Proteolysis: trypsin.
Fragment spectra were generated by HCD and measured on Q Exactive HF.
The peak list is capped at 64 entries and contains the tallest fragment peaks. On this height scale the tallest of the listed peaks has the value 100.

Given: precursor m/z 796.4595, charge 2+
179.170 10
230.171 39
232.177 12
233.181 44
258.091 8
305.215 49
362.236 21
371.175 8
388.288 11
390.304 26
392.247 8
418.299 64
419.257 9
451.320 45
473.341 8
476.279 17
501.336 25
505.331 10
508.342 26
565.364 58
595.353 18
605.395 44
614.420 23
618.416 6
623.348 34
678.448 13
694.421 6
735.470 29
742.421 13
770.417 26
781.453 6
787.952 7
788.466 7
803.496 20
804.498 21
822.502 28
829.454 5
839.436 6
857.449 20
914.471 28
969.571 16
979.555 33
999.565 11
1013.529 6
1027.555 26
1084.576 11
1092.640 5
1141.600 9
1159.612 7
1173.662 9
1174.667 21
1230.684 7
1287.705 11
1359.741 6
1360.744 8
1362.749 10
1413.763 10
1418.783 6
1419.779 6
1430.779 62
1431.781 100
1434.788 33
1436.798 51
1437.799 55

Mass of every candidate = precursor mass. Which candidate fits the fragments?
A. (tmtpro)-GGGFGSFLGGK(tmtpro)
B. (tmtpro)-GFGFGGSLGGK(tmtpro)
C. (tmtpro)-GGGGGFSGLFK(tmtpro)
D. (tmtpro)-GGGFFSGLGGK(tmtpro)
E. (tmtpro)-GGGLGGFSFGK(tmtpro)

Best fit: D

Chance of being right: 99%
Assigned peaks:
| m/z | ion |
|---|---|
| 451.320 | y1 |
| 508.342 | y2 |
| 565.364 | y3 |
| 678.448 | y4 |
| 735.470 | y5 |
| 822.502 | y6 |
| 969.571 | y7 |
| 1173.662 | y9 |
| 1230.684 | y10 |
| 362.236 | b1 |
| 419.257 | b2 |
| 476.279 | b3 |
| 623.348 | b4 |
| 770.417 | b5 |
| 857.449 | b6 |
| 914.471 | b7 |
| 1027.555 | b8 |
| 1084.576 | b9 |
| 1141.600 | b10 |
| 804.498 | y6-H2O |
| 839.436 | b6-H2O |
| 595.353 | a4 |
| 742.421 | a5 |
| 829.454 | a6 |
| 999.565 | a8 |
| 787.952 | precursor-NH3^2 |
| 305.215 | cleaved tag |